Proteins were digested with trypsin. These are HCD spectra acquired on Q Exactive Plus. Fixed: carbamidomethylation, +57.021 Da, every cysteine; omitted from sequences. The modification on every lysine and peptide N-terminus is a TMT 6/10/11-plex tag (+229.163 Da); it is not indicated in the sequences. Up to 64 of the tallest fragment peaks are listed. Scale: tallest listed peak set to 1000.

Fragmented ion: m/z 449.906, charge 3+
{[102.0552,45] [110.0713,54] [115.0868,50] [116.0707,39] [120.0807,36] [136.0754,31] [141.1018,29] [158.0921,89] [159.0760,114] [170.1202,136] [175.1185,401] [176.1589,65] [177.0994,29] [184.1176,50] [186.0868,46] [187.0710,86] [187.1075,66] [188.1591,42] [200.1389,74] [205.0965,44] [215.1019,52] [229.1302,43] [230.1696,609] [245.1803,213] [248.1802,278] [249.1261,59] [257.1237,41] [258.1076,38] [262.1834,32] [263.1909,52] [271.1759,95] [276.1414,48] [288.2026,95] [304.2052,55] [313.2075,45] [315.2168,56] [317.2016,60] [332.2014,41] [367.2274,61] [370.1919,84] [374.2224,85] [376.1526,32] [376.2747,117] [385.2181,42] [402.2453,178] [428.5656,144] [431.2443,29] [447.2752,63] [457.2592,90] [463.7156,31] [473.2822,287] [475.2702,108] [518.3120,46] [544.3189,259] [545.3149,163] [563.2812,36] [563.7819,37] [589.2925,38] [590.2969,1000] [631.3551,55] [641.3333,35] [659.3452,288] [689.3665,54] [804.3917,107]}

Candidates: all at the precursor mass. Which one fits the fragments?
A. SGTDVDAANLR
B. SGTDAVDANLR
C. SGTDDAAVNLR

A (SGTDVDAANLR). Match counts for b and y ions: 12 for A, 8 for B and 7 for C.

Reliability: 99%
Assigned peaks:
* 158.09 = y1-NH3
* 159.08 = int(GT)
* 175.12 = y1
* 186.09 = int(AN)
* 187.07 = int(DA)
* 187.11 = int(DV-CO)
* 215.10 = int(DV)
* 230.17 = whole tag
* 257.12 = int(AAN)
* 258.11 = int(DAA)
* 271.18 = y2-NH3
* 288.20 = y2
* 317.20 = b1
* 374.22 = b2
* 385.22 = y3-NH3
* 402.25 = y3
* 447.28 = a3
* 457.26 = b3-H2O
* 473.28 = y4
* 475.27 = b3
* 544.32 = y5
* 590.30 = b4
* 641.33 = y6-H2O
* 659.35 = y6
* 689.37 = b5
* 804.39 = b6